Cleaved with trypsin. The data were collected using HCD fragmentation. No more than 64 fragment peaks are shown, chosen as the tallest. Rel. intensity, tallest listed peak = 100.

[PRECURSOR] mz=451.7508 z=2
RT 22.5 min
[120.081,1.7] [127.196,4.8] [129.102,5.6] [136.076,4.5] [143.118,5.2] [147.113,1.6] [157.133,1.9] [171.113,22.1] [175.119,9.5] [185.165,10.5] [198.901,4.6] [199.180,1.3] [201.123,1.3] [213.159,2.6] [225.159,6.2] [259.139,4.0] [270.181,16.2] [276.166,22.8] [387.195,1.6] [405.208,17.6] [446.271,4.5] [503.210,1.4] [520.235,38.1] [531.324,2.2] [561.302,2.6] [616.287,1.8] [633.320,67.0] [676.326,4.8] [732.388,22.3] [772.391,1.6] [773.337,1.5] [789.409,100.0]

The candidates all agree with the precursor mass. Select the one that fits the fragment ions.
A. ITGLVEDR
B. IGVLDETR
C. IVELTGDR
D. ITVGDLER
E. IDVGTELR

Pick B, IGVLDETR.

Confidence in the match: confident, 99%
Fragment matches:
143.118 a_2
171.113 b_2
175.119 y_1
185.165 internal-VL-CO
213.159 internal-VL
259.139 y_2-NH3
270.181 b_3
276.166 y_2
387.195 y_3-H2O
405.208 y_3
503.210 y_4-NH3
520.235 y_4
616.287 y_5-NH3
633.320 y_5
732.388 y_6
789.409 y_7